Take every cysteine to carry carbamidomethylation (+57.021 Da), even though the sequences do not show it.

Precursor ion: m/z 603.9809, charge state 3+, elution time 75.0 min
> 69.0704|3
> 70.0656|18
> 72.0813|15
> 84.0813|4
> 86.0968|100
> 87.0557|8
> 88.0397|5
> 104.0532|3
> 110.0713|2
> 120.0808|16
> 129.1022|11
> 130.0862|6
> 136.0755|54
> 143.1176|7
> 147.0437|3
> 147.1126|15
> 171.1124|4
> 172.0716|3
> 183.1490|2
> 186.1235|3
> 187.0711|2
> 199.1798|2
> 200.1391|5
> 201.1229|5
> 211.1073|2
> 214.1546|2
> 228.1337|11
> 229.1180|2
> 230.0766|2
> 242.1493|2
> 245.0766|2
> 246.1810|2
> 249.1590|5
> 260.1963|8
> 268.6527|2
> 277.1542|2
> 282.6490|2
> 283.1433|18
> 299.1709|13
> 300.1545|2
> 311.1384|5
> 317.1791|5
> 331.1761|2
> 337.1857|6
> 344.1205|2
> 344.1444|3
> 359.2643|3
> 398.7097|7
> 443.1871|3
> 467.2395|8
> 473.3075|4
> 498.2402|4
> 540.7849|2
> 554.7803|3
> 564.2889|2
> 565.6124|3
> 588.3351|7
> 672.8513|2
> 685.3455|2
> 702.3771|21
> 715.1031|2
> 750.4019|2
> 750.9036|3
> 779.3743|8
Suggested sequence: YFRPPYGNINDNVLK, 99%
Modifications: none; Calculated monoisotopic mass: 1808.9210 Da; Error: -0.1 ppm; Share of listed intensity explained: 77%; Cleavages seen: 11 of 14; From protein: Deacetylase (CNAG_06291, J9VYM3); Residues: 133-147; Organism: Cryptococcus neoformans; Measured neutral mass: 1808.921 Da
Labelled peaks: y1+ at 147.1126, y2+ at 260.1963, y3+ at 359.2643, y4+ at 473.3075, y5+ at 588.3351, y6+ at 702.3771, y13++ at 750.4019, b2+ at 311.1384, b3+ at 467.2395, b4+ at 564.2889, b4++ at 282.6490, b5++ at 331.1761, b8++ at 498.2402, b9++ at 554.7803, y1-H2O+ at 129.1022, y1-NH3+ at 130.0862, y6-NH3+ at 685.3455, a2+ at 283.1433, internal GN at 172.0716, internal NI-CO at 200.1391, internal NI at 228.1337, internal ND at 230.0766, internal NDN at 344.1205, internal NDNV at 443.1871, P immonium at 70.0656, V immonium at 72.0813, K-NH3 immonium at 84.0813, L/I immonium at 86.0968, N immonium at 87.0557, D immonium at 88.0397, F immonium at 120.0808, Y immonium at 136.0755, y13++ M+1 at 750.9036

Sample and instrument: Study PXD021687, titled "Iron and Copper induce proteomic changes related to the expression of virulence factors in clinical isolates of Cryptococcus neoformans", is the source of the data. Biological source: Cryptococcus neoformans VNI. Recorded for this sample: strain: clinical isolate 2807 (VNI); material: cytoplasmic protein extract of yeast cells; medium: minimal medium. Protease: trypsin. Recorded on Q Exactive HF.